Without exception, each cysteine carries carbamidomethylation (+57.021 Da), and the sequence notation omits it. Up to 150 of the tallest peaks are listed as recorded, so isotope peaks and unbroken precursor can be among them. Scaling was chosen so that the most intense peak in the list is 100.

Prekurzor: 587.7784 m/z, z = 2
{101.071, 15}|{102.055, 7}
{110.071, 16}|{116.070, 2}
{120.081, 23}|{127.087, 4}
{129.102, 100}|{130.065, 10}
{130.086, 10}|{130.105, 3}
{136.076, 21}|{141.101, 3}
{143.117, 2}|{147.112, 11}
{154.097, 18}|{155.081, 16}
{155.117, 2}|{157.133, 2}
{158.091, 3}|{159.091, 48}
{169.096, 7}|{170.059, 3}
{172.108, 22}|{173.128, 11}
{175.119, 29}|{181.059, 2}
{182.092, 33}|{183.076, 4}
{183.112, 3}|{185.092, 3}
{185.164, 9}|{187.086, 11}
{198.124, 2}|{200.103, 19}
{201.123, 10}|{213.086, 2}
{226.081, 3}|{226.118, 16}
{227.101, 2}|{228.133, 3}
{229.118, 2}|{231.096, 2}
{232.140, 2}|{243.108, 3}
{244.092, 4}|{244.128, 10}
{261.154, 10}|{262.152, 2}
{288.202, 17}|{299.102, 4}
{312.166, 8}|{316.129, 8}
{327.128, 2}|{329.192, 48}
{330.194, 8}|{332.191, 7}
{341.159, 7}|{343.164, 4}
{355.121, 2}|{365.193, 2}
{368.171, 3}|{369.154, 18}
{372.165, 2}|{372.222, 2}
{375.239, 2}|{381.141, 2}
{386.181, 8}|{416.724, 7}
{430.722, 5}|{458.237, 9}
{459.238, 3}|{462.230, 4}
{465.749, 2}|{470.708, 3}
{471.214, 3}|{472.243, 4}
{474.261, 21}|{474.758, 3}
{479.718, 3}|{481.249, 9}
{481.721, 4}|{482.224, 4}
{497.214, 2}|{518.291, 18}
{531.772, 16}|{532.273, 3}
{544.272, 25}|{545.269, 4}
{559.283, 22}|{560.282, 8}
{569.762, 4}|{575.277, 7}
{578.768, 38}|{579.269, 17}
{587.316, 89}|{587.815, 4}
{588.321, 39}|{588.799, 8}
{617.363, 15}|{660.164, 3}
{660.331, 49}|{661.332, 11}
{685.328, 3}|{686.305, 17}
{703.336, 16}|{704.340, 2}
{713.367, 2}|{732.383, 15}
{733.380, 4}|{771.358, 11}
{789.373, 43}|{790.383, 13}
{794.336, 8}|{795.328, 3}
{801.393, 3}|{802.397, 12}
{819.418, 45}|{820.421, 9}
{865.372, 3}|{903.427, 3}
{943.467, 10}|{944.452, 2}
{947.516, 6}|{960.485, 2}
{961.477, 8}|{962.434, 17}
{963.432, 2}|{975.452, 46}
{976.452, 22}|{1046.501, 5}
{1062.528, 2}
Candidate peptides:
#1 QAWETTEPGR [0.99]
Chemical formula: C50H75N15O18
Backbone bonds with an ion: 8 of 9
Measured neutral mass: 1173.542 Da
Order taken from the database: Q1-A2
Assignments:
101.07 a1+
102.06 immonium E
158.09 y1-NH3+
159.09 immonium W
172.11 a2+
175.12 y1+
182.09 b2-H2O+
183.08 b2-NH3+
200.10 b2+
232.14 y2+
312.17 y3-NH3+
329.19 y3+
330.19 y3+ 13C
368.17 b3-H2O+
369.15 b3-NH3+
386.18 b3+
458.24 y4+
459.24 y4+ 13C
479.72 y8-NH3++
497.21 b4-H2O+
559.28 y5+
560.28 y5+ 13C
578.77 precursor-H2O++
579.27 precursor-H2O++ 13C
660.33 y6+
661.33 y6+ 13C
771.36 y7-H2O+
789.37 y7+
790.38 y7+ 13C
975.45 y8+
976.45 y8+ 13C

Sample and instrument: Species of origin: Homo sapiens. Recorded for this sample: material: ejaculated spermatozoa. The digestion used trypsin. Fragmented using HCD.